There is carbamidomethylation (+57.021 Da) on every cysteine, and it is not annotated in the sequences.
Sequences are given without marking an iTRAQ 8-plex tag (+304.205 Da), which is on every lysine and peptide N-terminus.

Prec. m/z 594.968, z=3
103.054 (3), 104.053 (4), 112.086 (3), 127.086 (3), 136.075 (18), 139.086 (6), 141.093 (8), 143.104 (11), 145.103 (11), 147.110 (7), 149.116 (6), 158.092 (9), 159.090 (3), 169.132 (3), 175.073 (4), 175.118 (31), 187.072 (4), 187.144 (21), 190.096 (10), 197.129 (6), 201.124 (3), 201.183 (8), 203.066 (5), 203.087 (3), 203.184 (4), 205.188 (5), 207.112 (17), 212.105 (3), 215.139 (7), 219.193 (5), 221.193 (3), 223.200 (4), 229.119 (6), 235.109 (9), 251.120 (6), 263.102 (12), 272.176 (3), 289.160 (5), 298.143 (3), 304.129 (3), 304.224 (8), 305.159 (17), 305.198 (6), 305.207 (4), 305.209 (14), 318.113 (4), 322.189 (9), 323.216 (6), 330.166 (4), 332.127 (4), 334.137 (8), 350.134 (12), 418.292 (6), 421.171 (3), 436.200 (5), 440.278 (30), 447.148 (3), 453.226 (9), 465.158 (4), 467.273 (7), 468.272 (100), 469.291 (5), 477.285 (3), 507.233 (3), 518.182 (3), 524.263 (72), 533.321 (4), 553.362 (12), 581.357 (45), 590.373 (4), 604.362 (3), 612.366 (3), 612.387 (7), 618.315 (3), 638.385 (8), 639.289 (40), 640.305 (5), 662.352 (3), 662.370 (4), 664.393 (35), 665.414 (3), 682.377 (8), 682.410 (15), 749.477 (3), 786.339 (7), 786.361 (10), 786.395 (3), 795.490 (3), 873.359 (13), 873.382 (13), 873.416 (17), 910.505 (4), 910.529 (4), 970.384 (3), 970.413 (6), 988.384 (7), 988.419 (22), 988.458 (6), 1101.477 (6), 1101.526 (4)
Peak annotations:
175.118: y1
322.189: y2
453.226: y3
524.263: y4
639.289: y5
786.361: y6
873.382: y7
988.419: y8
468.272: b1
581.357: b2
682.410: b3
795.490: b4
910.529: b5
158.092: y1-NH3
305.159: y2-NH3
436.200: y3-NH3
507.233: y4-NH3
970.413: y8-H2O
664.393: b3-H2O
440.278: a1
553.362: a2
187.072: internal DA
187.144: internal LT-CO
197.129: internal LT-H2O
201.124: internal LD-CO
203.066: internal DS
207.112: internal SF-CO
215.139: internal LT
229.119: internal LD
235.109: internal SF
263.102: internal FD
318.113: internal DAM
330.166: internal TLD
334.137: internal FDA
350.134: internal DSF
421.171: internal SFDA
465.158: internal DSFD
104.053: immonium M
112.086: immonium R-NH3
136.075: immonium Y
305.209: intact tag
Call: YLTLDSFDAMFR, 0.99
Modified residues: only the fixed ones; Calculated monoisotopic mass: 1781.8965 Da; Explained intensity: 68%; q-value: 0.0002; Protein: Cytoplasmic FMR1-interacting protein (CYFIP1, M3WIC1); Position in protein: 815-826; Protein's organism: Felis catus; Precursor neutral mass: 1781.882 Da; Stretches of unproven order: none

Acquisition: The sample analysed here came from Felis catus. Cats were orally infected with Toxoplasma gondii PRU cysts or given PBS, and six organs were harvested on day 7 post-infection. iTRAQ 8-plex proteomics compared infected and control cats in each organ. Experimental condition: time: 7 days post-infection. Protease used: trypsin. Data acquired on TripleTOF 5600.